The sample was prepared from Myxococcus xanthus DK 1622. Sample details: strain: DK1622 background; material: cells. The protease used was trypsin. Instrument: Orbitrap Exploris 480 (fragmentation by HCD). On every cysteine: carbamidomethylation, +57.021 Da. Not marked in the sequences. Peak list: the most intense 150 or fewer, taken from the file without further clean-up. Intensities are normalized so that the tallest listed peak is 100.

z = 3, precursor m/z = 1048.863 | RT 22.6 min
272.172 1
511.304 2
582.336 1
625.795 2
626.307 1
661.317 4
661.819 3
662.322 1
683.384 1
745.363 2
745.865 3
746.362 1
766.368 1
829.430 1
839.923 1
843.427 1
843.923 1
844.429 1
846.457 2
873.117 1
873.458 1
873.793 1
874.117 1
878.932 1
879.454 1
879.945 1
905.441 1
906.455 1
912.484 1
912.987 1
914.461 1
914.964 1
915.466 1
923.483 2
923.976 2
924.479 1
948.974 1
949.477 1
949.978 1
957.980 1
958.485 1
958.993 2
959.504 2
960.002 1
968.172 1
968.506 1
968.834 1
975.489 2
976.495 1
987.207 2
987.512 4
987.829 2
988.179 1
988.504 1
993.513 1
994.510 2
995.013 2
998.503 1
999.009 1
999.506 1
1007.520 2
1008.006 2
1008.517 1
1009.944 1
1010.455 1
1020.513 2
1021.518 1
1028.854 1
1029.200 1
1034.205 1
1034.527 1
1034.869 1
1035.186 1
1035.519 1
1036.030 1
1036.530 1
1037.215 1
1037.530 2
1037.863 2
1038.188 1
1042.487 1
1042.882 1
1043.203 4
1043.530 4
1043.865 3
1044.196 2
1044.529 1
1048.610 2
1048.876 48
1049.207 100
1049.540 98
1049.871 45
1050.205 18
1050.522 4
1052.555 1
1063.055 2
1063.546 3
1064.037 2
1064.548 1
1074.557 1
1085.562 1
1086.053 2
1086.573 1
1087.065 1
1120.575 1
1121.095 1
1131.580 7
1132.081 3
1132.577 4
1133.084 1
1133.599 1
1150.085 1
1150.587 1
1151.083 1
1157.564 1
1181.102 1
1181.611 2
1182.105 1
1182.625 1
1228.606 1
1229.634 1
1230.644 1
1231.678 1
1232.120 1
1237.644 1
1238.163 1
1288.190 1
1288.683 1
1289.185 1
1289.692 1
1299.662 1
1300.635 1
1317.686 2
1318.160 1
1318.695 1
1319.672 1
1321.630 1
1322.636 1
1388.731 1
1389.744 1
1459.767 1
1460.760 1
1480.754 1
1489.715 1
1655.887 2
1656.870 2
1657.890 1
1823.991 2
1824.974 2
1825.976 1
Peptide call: not identified
Precursor neutral mass: 3143.567 Da